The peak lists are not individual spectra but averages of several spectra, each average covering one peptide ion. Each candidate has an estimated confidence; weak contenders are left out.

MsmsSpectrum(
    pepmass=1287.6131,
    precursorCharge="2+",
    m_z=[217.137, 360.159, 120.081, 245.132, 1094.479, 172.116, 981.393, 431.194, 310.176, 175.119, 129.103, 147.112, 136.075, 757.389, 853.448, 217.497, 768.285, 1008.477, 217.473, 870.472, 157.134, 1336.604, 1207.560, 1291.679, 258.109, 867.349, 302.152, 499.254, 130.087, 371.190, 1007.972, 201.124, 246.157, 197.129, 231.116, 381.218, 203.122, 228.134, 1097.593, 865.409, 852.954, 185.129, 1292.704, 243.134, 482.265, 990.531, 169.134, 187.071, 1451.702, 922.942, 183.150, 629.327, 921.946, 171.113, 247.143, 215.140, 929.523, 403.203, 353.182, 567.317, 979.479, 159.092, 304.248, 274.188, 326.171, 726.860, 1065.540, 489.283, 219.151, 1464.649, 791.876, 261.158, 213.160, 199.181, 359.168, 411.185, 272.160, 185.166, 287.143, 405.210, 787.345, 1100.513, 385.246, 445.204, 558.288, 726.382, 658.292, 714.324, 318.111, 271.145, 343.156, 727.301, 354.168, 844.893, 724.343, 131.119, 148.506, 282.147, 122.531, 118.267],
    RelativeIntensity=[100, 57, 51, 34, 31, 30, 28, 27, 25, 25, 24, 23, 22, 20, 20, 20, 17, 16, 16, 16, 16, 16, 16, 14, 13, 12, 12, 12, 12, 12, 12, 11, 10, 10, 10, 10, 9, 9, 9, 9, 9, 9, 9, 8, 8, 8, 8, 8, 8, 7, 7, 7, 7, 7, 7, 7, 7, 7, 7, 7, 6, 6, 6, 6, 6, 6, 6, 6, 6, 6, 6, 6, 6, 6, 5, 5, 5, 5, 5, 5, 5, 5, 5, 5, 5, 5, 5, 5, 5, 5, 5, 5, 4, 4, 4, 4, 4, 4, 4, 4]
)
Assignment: MLDAIGDLFM[+15.9949]C[+57.0215]GHNIIGAFTAYK, 0.99
Modified residues: oxidation on M10 and carbamidomethylation on C11
Elemental formula: C115H176N28O33S3
Share of listed intensity explained: 42%
Annotation:
120.081,imm. F
129.103,y1-H2O
130.087,y1-NH3
136.075,imm. Y
147.112,y1
217.137,a2
245.132,b2
310.176,y2
360.159,b3
381.218,y3
403.203,a4
431.194,b4
482.265,y4
629.327,y5
757.389,y7
787.345,b14-H2O²⁺
853.448,y8-NH3
870.472,y8
1097.593,y10
1291.679,y12
1451.702,y13

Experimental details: Material from Escherichia coli was analysed. Peptide fragmentation: HCD.